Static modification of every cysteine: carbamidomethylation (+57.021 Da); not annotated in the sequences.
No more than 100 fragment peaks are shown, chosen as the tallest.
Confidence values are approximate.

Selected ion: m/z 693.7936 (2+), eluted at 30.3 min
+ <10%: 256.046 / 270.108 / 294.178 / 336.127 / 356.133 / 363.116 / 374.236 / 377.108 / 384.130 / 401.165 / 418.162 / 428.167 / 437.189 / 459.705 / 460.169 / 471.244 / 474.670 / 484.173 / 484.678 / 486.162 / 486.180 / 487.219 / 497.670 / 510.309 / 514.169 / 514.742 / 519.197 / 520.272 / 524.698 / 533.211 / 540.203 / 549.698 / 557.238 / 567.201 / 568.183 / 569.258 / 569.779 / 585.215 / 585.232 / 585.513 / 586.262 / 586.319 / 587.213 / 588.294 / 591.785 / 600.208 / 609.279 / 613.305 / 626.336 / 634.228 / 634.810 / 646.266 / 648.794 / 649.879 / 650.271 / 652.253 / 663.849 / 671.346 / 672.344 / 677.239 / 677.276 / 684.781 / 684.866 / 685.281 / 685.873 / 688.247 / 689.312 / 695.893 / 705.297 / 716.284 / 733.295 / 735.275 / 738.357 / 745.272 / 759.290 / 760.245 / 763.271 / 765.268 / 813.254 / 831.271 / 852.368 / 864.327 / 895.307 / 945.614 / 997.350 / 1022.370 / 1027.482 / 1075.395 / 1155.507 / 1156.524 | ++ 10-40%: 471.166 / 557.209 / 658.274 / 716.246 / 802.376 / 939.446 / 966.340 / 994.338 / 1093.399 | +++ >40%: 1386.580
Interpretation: ACESHMDYVFK [0.99]
Mods: only the fixed ones | Chemical formula: C60H87N15O19S2 | Matched intensity: 56% | Bonds covered: 8 of 10 | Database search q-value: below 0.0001 | Precursor neutral mass: 1385.573 Da | Order taken from the database: E3-S4, F10-K11
Peak labels: {"294.178": "y2", "671.346": "y5", "802.376": "y6", "939.446": "y7", "1155.507": "y9", "658.274": "y10++", "585.215": "b5", "716.246": "b6", "831.271": "b7", "994.338": "b8", "497.670": "b8++", "1093.399": "b9", "569.258": "y9-H2O++", "567.201": "b5-H2O", "813.254": "b7-H2O", "1075.395": "b9-H2O", "557.209": "a5", "688.247": "a6", "966.340": "a8", "684.781": "parent-H2O++", "685.281": "parent-NH3++", "1386.580": "parent", "377.108": "internal CES", "384.130": "internal HMD", "471.166": "internal SHMD", "514.169": "internal CESH"}

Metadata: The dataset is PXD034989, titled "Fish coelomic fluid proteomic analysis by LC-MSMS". Proteolysis: trypsin. MS/MS acquired on timsTOF Pro.